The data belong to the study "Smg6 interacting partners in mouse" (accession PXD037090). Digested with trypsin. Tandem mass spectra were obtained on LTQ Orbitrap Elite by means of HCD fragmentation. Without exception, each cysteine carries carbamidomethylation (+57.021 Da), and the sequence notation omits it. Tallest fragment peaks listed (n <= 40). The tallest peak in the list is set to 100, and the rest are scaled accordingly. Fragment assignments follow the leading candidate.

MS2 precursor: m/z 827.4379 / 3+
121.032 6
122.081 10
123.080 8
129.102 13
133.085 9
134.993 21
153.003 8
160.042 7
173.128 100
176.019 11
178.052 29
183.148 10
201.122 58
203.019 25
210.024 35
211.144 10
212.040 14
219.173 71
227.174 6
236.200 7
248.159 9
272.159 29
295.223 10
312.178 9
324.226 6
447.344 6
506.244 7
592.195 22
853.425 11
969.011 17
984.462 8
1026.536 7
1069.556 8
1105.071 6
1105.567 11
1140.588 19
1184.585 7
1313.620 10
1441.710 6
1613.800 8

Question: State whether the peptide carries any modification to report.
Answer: None to report.

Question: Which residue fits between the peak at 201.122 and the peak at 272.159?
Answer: The observed gap, 71.037, agrees with the residue mass of alanine (A), 71.037.

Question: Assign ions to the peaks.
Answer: 248.159 y2, 506.244 y4, 853.425 y7, 984.462 y8, 1184.585 y10, 1313.620 y11, 1441.710 y12, 1613.800 y14, 969.011 y17²⁺, 1069.556 y19²⁺, 1105.071 y20²⁺, 1140.588 y21²⁺, 201.122 b2, 272.159 b3, 129.102 y1-H2O, 173.128 a2, 183.148 int PI-CO, 211.144 int PI, 227.174 int IL, 324.226 int PIL, 1105.567 y20²⁺+i

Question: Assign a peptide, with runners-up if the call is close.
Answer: SLAASNPILTAKESLMSLFEETK
Est. probability: 99%